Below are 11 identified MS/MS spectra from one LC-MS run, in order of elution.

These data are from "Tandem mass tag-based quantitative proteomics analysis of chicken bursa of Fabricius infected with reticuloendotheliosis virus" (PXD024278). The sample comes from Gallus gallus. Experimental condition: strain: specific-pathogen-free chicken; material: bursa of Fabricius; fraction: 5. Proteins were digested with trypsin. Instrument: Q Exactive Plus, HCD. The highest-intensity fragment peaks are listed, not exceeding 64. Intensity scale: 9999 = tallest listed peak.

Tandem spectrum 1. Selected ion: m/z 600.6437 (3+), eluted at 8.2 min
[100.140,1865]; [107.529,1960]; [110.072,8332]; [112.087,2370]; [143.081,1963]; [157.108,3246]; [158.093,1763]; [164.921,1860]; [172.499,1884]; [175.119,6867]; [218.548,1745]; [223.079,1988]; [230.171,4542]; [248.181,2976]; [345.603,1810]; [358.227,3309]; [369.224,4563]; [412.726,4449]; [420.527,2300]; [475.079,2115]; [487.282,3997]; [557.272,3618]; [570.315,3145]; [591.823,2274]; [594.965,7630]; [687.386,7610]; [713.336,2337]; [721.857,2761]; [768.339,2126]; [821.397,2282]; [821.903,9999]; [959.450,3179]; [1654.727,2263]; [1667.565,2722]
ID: (+229.16)-QTVEHC(+57.02)QYRPPR (0.90)
Error: -0.4 ppm | Intensity explained: 56% | Protein's organism: Gallus gallus | Order not shown by the fragments: T2-E4, C6-R9
Ion assignments: y1 +R (175.12), y3 +PP (369.22), y8^2+ (557.27), y11^2+ +TVE (721.86), b1 +(+229.16)-Q (358.23), b4 +TVE (687.39), b5^2+ +H (412.73), y1-18 (157.11), y1-17 (158.09), y7-17 (959.45), y11-17^2+ (713.34), parent-17^3+ (594.97), Imm-H (110.07), Imm-R-17 (112.09), cleaved tag (230.17)

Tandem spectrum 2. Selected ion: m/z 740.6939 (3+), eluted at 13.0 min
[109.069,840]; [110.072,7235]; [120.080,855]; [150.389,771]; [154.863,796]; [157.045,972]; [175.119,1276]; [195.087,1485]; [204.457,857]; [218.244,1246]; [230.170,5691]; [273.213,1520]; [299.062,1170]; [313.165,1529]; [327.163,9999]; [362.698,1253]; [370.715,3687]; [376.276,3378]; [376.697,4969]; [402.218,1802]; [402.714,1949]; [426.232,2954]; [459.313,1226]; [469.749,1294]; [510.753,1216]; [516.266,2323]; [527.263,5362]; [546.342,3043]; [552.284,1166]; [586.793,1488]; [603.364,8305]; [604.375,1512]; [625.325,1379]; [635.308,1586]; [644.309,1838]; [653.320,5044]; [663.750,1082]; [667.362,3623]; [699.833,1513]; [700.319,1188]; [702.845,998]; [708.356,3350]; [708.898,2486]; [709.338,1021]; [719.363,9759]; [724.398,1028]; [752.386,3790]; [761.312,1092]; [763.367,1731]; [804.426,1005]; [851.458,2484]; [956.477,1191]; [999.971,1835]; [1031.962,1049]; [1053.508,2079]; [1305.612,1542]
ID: (+229.16)-GDNHVVSDFSEHGSM(+15.99)K(+229.16) (0.99)
Error: -3.8 ppm | Intensity explained: 75% | Protein's organism: Gallus gallus | Order not shown by the fragments: G1-D2, G13-M15
Ion assignments: y1 +K(+229.16) (376.28), y4 +GSM(+15.99) (667.36), y5 +H (804.43), y5^2+ (402.71), y7^2+ +SE (510.75), b2 +(+229.16)-GD (402.22), b3 +N (516.27), b4 +H (653.32), b4^2+ (327.16), b5 +V (752.39), b5^2+ (376.70), b6 +V (851.46), b6^2+ (426.23), b7^2+ +S (469.75), b8 +D (1053.51), b8^2+ (527.26), b10^2+ +FS (644.31), y2-64 (459.31), y3-64 (546.34), y4-64 (603.36), y5-64^2+ (370.72), b4-18 (635.31), b11-18^2+ (699.83), b11-17^2+ (700.32), a4 (625.33), a5 (724.40), parent-64^3+ (719.36), internal HG (195.09), Imm-H (110.07), Imm-F (120.08), cleaved tag (230.17)

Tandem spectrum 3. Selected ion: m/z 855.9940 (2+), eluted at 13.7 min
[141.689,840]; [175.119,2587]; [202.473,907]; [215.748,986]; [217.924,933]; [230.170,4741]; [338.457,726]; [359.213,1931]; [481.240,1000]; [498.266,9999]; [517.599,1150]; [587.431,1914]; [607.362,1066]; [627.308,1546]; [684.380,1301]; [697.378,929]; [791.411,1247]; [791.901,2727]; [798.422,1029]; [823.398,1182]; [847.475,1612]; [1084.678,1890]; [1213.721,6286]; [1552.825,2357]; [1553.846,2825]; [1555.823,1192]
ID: (+229.16)-K(+229.16)SPALEEPPER (0.90)
Error: +1.0 ppm | Intensity explained: 59% | Protein's organism: Gallus gallus | Order not shown by the fragments: S2-E6, P8-E10
Ion assignments: y1 +R (175.12), y4 +PPE (498.27), y5 +E (627.31), b1 +(+229.16)-K(+229.16) (587.43), b6 (1084.68), b7 +E (1213.72), b7^2+ (607.36), y4-17 (481.24), parent-17^2+ (847.48), cleaved tag (230.17)

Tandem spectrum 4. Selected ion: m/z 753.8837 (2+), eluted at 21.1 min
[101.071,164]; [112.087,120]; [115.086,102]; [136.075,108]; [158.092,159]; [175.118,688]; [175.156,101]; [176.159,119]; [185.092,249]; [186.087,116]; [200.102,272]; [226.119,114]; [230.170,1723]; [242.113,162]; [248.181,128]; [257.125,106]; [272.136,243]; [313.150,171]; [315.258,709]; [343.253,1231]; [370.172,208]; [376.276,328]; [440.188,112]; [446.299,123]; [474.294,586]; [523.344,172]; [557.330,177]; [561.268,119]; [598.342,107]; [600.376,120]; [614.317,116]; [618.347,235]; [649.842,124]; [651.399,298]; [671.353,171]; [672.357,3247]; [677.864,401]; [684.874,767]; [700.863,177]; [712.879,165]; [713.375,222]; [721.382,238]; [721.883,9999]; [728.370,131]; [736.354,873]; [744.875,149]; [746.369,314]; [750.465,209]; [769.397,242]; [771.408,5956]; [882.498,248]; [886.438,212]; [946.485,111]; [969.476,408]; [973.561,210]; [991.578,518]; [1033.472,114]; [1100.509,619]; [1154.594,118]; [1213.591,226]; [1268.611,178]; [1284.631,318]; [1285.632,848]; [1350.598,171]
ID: (+229.16)-LMM(+15.99)DPLSGQNR (0.99)
Error: -0.3 ppm | Intensity explained: 75% | Protein's organism: Gallus gallus | Order not shown by the fragments: P5-L6, S7-N10
Ion assignments: y1 +R (175.12), y5 (561.27), y7 +PL (771.41), y8 +D (886.44), y9 +M(+15.99) (1033.47), b1 +(+229.16)-L (343.25), b2 +M (474.29), b4 +M(+15.99)D (736.35), b6 +PL (946.49), y1-17 (158.09), y2-17 (272.14), y9-64 (969.48), y10-64 (1100.51), b3-64 (557.33), b4-64 (672.36), b6-64 (882.50), a1 (315.26), a2 (446.30), parent-64^2+ (721.88), parent-18^2+ (744.88), Imm-Q (101.07), Imm-R-17 (112.09), cleaved tag (230.17)

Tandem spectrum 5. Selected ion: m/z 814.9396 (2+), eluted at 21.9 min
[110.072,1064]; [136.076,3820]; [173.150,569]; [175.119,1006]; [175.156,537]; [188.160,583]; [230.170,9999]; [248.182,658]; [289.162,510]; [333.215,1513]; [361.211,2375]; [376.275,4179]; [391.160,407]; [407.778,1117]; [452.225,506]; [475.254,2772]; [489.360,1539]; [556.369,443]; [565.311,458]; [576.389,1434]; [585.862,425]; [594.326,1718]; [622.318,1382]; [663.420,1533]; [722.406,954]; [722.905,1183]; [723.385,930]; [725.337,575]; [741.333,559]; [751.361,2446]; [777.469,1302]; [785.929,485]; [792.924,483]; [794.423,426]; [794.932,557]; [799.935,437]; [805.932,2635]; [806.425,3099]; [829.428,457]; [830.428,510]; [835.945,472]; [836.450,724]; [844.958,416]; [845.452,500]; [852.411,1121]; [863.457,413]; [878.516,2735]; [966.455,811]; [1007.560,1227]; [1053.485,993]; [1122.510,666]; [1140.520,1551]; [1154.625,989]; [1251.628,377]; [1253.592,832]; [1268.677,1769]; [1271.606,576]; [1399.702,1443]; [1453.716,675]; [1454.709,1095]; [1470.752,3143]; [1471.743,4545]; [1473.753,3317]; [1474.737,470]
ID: (+229.16)-MNFETNSSLK(+229.16) (0.99)
Error: +0.1 ppm | Intensity explained: 58% | Order not shown by the fragments: none
Ion assignments: y1 +K(+229.16) (376.28), y2 +L (489.36), y3 +S (576.39), y4 +S (663.42), y5 +N (777.47), y6 +T (878.52), y7 +E (1007.56), y8 +F (1154.63), y9 +N (1268.68), b1 +(+229.16)-M (361.21), b2 +N (475.25), b3 +F (622.32), b4 +E (751.36), b5 +T (852.41), b6 +N (966.46), b7 +S (1053.49), b8 +S (1140.52), b9 +L (1253.59), y9-17 (1251.63), b8-18 (1122.51), a1 (333.22), a3 (594.33), parent-18^2+ (805.93), parent-17^2+ (806.43), internal NFE (391.16), cleaved tag (230.17)

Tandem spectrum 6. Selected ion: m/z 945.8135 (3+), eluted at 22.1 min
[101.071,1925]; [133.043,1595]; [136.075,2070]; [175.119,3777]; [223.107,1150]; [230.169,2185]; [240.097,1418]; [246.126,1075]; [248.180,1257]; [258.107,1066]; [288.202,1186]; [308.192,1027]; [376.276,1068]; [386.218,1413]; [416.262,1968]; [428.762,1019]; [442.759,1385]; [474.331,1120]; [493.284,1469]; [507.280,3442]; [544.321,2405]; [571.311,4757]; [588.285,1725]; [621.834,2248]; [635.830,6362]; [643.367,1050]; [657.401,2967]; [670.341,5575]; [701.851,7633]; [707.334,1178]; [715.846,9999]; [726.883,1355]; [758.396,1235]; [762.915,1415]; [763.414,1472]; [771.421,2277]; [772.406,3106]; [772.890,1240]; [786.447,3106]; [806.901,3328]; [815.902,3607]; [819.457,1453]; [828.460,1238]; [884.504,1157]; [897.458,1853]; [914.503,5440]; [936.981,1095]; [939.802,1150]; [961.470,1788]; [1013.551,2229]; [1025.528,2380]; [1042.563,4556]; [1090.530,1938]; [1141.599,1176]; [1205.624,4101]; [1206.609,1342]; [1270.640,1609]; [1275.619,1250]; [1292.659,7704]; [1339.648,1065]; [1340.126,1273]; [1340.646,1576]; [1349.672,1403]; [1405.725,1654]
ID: (+229.16)-RQEQLEQEC(+57.02)ISYQQELQQLR (0.99)
Error: +0.1 ppm | Intensity explained: 67% | Protein's organism: Gallus gallus | Order not shown by the fragments: R1-E3
Ion assignments: y1 +R (175.12), y2 +L (288.20), y3 +Q (416.26), y4 +Q (544.32), y5 +L (657.40), y6 +E (786.45), y7 +Q (914.50), y8 +Q (1042.56), y9 +Y (1205.62), y10 +S (1292.66), y11 +I (1405.73), b3 +(+229.16)-RQE (643.37), b4 +Q (771.42), b4^2+ (386.22), b5 +L (884.50), b5^2+ (442.76), b6 +E (1013.55), b6^2+ (507.28), b7 +Q (1141.60), b7^2+ (571.31), b8 +E (1270.64), b8^2+ (635.83), b9^2+ +C(+57.02) (715.85), b11^2+ +IS (815.90), b13^2+ +YQ (961.47), y8-17 (1025.53), y10-17 (1275.62), b9-17^2+ (707.33), b11-18^2+ (806.90), parent-18^3+ (939.80), internal QE-18 (240.10), internal QE (258.11), Imm-Q (101.07), Imm-C(cam) (133.04), Imm-Y (136.08), cleaved tag (230.17)

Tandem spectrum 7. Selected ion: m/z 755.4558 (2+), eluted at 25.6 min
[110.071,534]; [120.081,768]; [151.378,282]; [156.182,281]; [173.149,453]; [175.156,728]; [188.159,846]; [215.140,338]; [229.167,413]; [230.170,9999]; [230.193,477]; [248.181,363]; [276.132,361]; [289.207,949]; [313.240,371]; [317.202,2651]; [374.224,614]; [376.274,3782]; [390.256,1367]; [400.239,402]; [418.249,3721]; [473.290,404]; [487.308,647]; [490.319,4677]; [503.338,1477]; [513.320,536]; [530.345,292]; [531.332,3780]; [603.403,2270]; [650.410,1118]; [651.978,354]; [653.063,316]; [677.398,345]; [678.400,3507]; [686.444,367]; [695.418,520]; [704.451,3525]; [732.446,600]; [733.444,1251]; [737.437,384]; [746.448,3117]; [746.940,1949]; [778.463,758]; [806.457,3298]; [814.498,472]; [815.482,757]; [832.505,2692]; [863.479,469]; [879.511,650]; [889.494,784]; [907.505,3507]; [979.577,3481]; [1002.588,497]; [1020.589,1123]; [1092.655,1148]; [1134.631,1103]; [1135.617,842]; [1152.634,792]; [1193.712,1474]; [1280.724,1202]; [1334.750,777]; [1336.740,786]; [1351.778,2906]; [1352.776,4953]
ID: (+229.16)-STLFQTINK(+229.16) (0.99)
Error: +0.1 ppm | Intensity explained: 76% | Order not shown by the fragments: none
Ion assignments: y1 +K(+229.16) (376.27), y2 +N (490.32), y3 +I (603.40), y4 +T (704.45), y5 +Q (832.51), y6 +F (979.58), y7 +L (1092.66), y8 +T (1193.71), b1 +(+229.16)-S (317.20), b2 +T (418.25), b3 +L (531.33), b4 +F (678.40), b5 +Q (806.46), b6 +T (907.51), b7 +I (1020.59), b8 +N (1134.63), y2-17 (473.29), y4-18 (686.44), y5-18 (814.50), y5-17 (815.48), b2-18 (400.24), b3-18 (513.32), b6-18 (889.49), b7-18 (1002.59), a1 (289.21), a2 (390.26), a3 (503.34), a4 (650.41), a5 (778.46), a6 (879.51), parent-18^2+ (746.45), parent-17^2+ (746.94), internal TL (215.14), internal FQ (276.13), Imm-F (120.08), cleaved tag (230.17)

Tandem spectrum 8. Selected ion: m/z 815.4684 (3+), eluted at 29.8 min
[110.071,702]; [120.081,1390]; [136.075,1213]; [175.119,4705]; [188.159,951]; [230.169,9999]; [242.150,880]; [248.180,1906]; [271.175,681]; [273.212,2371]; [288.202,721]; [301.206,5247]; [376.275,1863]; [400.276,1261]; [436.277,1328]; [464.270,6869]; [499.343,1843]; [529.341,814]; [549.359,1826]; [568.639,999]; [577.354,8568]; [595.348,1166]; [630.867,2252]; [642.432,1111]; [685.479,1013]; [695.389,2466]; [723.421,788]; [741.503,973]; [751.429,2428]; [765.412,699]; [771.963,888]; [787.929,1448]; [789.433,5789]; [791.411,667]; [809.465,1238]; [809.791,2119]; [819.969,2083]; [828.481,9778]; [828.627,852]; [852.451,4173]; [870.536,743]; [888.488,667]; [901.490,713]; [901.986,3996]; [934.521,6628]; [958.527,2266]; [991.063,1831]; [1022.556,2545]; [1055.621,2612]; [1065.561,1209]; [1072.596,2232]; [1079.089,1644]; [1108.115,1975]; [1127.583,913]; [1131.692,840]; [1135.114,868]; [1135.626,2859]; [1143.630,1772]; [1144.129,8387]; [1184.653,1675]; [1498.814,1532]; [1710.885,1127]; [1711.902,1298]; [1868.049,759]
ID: (+229.16)-AYLPDNK(+229.16)EGQEVLQLLR (0.99)
Error: -0.3 ppm | Intensity explained: 71% | Protein's organism: Gallus gallus | Order not shown by the fragments: P4-D5, N6-K7, G9-Q10
Ion assignments: y1 +R (175.12), y2 +L (288.20), y4 +QL (529.34), y5 +L (642.43), y6 +V (741.50), y7 +E (870.54), y9 +GQ (1055.62), y10 +E (1184.65), y12^2+ +NK(+229.16) (828.48), y14 +PD (1868.05), y14^2+ (934.52), y15^2+ +L (991.06), y16^2+ +Y (1072.60), b1 +(+229.16)-A (301.21), b2 +Y (464.27), b3 +L (577.35), b5 +PD (789.43), b7^2+ +NK(+229.16) (630.87), b8^2+ +E (695.39), b10^2+ +GQ (787.93), b11^2+ +E (852.45), b12^2+ +V (901.99), b13^2+ +L (958.53), b14^2+ +Q (1022.56), b15^2+ +L (1079.09), y2-17 (271.18), y12-17^2+ (819.97), a1 (273.21), a2 (436.28), a3 (549.36), parent-18^3+ (809.47), parent-17^3+ (809.79), internal LQ (242.15), Imm-Y (136.08), cleaved tag (230.17)

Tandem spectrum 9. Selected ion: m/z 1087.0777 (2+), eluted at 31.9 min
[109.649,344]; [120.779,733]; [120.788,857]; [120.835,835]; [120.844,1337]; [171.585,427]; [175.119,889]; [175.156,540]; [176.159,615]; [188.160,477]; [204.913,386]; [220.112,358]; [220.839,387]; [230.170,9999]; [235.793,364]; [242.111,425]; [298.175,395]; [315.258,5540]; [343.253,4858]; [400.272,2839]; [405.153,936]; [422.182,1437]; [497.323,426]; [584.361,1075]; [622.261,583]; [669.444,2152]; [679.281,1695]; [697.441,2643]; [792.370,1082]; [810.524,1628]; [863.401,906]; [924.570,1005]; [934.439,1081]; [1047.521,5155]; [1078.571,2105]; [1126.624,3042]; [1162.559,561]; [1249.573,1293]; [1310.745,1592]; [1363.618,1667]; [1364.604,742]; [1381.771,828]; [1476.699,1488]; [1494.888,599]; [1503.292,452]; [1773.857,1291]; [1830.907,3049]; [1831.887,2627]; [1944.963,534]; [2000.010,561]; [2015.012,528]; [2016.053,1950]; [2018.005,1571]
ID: (+229.16)-IGPSILNSDLAALGAEC(+57.02)SR (0.99)
Error: -0.1 ppm | Intensity explained: 79% | Protein's organism: Gallus gallus | Order not shown by the fragments: A15-E16, C17-S18
Ion assignments: y1 +R (175.12), y3 +C(+57.02)S (422.18), y5 +AE (622.26), y6 +G (679.28), y7 +L (792.37), y8 +A (863.40), y9 +A (934.44), y10 +L (1047.52), y11 +D (1162.56), y12 +S (1249.57), y13 +N (1363.62), y14 +L (1476.70), y17 +PSI (1773.86), y18 +G (1830.91), b1 +(+229.16)-I (343.25), b2 +G (400.27), b3 +P (497.32), b4 +S (584.36), b5 +I (697.44), b6 +L (810.52), b7 +N (924.57), b9 +SD (1126.62), b11 +LA (1310.75), b12 +A (1381.77), b13 +L (1494.89), y3-17 (405.15), a1 (315.26), a5 (669.44), parent-17^2+ (1078.57), internal GPS (242.11), internal PSI (298.18), cleaved tag (230.17)

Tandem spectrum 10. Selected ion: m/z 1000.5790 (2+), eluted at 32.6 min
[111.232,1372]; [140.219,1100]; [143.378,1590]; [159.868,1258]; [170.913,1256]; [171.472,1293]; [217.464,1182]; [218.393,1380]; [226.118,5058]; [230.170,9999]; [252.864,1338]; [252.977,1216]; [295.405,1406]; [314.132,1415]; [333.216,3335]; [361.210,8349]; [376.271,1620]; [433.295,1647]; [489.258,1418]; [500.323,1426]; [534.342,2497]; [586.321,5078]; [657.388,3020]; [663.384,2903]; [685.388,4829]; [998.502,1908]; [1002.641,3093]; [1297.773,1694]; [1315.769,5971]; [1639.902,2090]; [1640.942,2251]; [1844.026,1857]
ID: (+229.16)-MPQVPTDLLLETGK(+229.16) (0.99)
Error: +0.3 ppm | Intensity explained: 73% | Protein's organism: Gallus gallus | Order not shown by the fragments: P2-Q3, P5-D7
Ion assignments: y1 +K(+229.16) (376.27), y2 +G (433.30), y3 +T (534.34), y4 +E (663.38), y7 +LLL (1002.64), y10 +PTD (1315.77), b1 +(+229.16)-M (361.21), b3 +PQ (586.32), b4 +V (685.39), b7 +PTD (998.50), y10-18 (1297.77), a1 (333.22), a4 (657.39), internal PQ (226.12), internal PTD (314.13), cleaved tag (230.17)

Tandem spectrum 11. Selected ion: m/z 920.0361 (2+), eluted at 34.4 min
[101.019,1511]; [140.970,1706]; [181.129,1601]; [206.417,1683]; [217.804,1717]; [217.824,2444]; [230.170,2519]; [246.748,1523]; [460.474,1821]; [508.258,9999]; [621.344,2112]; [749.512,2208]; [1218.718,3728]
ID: (+229.16)-YDIPASVDFILK(+229.16) (0.90)
Error: -1.0 ppm | Intensity explained: 59% | Protein's organism: Gallus gallus | Order not shown by the fragments: Y1-D2, P4-D8, F9-K12
Ion assignments: y4 (749.51), y9 (1218.72), b2 +(+229.16)-YD (508.26), b3 +I (621.34), cleaved tag (230.17)